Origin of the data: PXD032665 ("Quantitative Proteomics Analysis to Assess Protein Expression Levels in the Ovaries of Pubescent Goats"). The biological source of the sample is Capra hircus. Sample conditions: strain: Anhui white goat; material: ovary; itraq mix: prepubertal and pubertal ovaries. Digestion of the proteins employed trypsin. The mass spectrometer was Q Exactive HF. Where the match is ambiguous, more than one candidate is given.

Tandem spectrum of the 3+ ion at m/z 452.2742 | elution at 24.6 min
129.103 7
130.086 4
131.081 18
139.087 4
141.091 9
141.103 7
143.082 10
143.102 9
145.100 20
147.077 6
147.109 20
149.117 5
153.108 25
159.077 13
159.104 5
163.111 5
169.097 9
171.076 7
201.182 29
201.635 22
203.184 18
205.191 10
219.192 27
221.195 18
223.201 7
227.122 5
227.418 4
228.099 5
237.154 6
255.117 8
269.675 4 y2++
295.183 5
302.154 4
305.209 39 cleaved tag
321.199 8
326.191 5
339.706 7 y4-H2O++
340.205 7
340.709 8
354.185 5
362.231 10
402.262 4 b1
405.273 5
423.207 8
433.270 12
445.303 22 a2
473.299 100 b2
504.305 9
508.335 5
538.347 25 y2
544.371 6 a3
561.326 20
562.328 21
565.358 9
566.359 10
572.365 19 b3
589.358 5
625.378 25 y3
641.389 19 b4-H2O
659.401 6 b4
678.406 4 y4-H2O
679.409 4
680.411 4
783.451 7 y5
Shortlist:
* [iTRAQ8plex]-PAVSASSK[iTRAQ8plex] - 0.98
Modifications: an iTRAQ 8-plex tag on the N-terminus and an iTRAQ 8-plex tag on K8
Calculated monoisotopic mass: 1353.8077 Da
Precursor error: -5.1 ppm
Backbone bonds with an ion: 6 of 7
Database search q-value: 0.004
Source protein: Cytochrome b-c1 complex subunit 7 (LOC102183616, A0A452EHX9)
Location: 5-12
Organism: Capra hircus
Observed mass: 1353.801 Da